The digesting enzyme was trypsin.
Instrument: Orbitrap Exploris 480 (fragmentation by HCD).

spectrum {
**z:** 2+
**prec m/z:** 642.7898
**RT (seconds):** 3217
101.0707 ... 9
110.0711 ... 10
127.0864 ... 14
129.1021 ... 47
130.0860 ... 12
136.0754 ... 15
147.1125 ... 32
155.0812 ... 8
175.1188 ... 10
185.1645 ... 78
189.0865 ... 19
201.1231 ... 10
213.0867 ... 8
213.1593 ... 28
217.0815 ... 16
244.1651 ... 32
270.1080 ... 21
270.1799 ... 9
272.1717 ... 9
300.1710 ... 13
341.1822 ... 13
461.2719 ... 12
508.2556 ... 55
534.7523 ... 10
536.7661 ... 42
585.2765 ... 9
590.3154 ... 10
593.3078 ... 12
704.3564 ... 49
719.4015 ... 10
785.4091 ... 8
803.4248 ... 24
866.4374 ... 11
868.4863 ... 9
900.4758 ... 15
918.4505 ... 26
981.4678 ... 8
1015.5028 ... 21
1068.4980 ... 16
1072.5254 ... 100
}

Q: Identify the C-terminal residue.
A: Lysine [K].

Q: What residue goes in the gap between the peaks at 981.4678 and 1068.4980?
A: Subtraction gives 87.0302, which matches the residue mass of serine (S) (87.0320).

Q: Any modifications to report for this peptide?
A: No.

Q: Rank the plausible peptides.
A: DTSDWEKFEK
Confidence in the match: almost certain
Runners-up: -

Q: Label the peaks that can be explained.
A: 147.1125 -> y1 +K; 866.4374 -> y6; 981.4678 -> y7 +D; 1068.4980 -> y8 +S; 534.7523 -> y8(2+); 585.2765 -> y9(2+) +T; 217.0815 -> b2 +DT; 129.1021 -> y1-H2O; 130.0860 -> y1-NH3; 189.0865 -> a2
Looks chimeric with: VLGPDVNESNLK (2+), giving 213.1593 -> b2; 270.1799 -> b3; 461.2719 -> y4; 590.3154 -> y5; 704.3564 -> y6; 803.4248 -> y7; 918.4505 -> y8; 1015.5028 -> y9; 1072.5254 -> y10